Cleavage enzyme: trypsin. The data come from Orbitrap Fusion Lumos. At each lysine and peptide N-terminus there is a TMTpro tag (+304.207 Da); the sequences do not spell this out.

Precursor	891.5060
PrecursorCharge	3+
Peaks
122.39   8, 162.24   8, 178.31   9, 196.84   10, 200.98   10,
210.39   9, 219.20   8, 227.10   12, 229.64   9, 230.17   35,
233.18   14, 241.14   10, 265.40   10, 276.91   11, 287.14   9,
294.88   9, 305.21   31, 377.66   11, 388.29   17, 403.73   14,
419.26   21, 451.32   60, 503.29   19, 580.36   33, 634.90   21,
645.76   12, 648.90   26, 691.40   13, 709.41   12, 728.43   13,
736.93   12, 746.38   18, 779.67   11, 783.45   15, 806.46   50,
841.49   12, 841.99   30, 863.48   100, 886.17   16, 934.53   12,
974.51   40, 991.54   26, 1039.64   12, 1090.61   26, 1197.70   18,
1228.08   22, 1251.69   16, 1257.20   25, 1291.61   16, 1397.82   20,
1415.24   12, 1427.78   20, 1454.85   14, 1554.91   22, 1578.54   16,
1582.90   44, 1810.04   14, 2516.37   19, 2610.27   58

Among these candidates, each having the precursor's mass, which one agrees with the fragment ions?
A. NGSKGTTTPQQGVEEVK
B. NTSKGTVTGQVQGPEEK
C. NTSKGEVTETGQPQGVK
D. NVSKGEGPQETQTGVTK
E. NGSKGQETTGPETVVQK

Pick B, NTSKGTVTGQVQGPEEK.

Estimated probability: 99%
Identified fragments: internal PE (227.10), internal TGQ (287.14), intact tag (305.21), y(4)^2+ (403.73), b(1) (419.26), y(1) (451.32), y(2) (580.36), b(7)^2+ (648.90), y(3)-H2O (691.40), y(3) (709.41), b(10)-NH3^2+ (783.45), y(4) (806.46), b(11)^2+ (841.49), y(5) (863.48), y(6)-NH3 (974.51), y(6) (991.54), b(4) (1039.64), y(7) (1090.61), b(6) (1197.70), b(8) (1397.82), b(9) (1454.85), a(10) (1554.91), b(10) (1582.90), b(12) (1810.04)